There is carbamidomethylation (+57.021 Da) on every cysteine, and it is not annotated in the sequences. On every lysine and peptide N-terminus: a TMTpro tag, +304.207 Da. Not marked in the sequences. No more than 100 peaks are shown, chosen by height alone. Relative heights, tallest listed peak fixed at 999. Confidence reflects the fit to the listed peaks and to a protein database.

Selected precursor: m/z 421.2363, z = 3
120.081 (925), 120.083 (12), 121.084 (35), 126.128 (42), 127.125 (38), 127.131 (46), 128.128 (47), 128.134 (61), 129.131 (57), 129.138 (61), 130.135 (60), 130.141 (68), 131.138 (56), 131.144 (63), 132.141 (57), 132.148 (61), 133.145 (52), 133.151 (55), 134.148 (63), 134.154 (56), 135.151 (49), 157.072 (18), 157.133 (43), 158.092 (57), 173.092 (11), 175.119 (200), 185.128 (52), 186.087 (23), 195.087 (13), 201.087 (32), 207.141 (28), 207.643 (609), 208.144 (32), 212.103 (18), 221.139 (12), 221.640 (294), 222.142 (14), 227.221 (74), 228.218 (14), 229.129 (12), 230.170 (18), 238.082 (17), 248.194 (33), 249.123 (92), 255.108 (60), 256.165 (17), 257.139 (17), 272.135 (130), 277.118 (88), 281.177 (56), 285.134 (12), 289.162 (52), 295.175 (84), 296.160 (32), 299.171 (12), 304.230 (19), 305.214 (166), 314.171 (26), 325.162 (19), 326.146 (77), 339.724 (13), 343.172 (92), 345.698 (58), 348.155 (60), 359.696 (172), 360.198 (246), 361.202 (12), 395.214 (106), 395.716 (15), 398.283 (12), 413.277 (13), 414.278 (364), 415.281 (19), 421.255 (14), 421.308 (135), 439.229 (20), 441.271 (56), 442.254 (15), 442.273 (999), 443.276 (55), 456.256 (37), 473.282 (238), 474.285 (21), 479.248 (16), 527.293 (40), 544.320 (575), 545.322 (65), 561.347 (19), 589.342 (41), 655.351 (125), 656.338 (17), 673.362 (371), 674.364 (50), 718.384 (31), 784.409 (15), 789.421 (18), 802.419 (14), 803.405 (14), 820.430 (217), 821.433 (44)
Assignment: HFEALANR
Est. probability: 0.99
Modified residues: only the fixed ones; Molecular formula: C50[13C]7H89N15[15N]2O15; Error: -2.3 ppm; Explained intensity: 83%; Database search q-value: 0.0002; Species: Homo sapiens; Measured neutral mass: 1260.687 Da; Stretches of unproven order: none
Assignments: 175.12 is y1, 289.16 is y2, 360.20 is y3, 473.28 is y4, 544.32 is y5, 673.36 is y6, 820.43 is y7, 442.27 is b1, 221.64 is b1++, 589.34 is b2, 295.18 is b2++, 718.38 is b3, 359.70 is b3++, 789.42 is b4, 395.21 is b4++, 158.09 is y1-NH3, 272.14 is y2-NH3, 343.17 is y3-NH3, 456.26 is y4-NH3, 527.29 is y5-NH3, 655.35 is y6-H2O, 656.34 is y6-NH3, 802.42 is y7-H2O, 803.41 is y7-NH3, 414.28 is a1, 561.35 is a2, 157.13 is int(AL-CO), 173.09 is int(EA-CO), 185.13 is int(AL), 186.09 is int(AN), 201.09 is int(EA), 249.12 is int(FE-CO), 256.17 is int(ALA), 277.12 is int(FE), 296.16 is int(EAL-H2O), 299.17 is int(LAN), 314.17 is int(EAL), 348.16 is int(FEA), 120.08 is imm. F, 305.21 is whole tag, 126.13 is reporter, 127.13 is reporter, 127.13 is reporter, 128.13 is reporter, 128.13 is reporter, 129.13 is reporter, 129.14 is reporter, 130.14 is reporter, 130.14 is reporter, 131.14 is reporter, 131.14 is reporter, 132.14 is reporter, 132.15 is reporter, 133.15 is reporter, 133.15 is reporter, 134.15 is reporter, 134.15 is reporter, 135.15 is reporter, 121.08 is imm. F 13C, 222.14 is b1++ 13C, 361.20 is y3 13C, 395.72 is b4++ 13C, 415.28 is a1 13C, 443.28 is b1 13C, 474.29 is y4 13C, 545.32 is y5 13C, 674.36 is y6 13C, 821.43 is y7 13C

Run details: Taxon: Homo sapiens. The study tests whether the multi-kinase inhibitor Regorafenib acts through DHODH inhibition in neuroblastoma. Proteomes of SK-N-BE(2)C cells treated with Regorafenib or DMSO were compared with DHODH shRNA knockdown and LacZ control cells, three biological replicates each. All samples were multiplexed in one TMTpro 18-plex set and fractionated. Sample details: strain: SK-N-BE(2)C; material: cells; medium: DMEM with 10% fetal bovine serum; mixed conditions: Regorafenib vs DMSO vehicle, DHODH shRNA knockdown vs LacZ control; fraction: fraction 7. The protein sample was treated with trypsin for digestion. Which instrument and fragmentation? Orbitrap Fusion Lumos and HCD.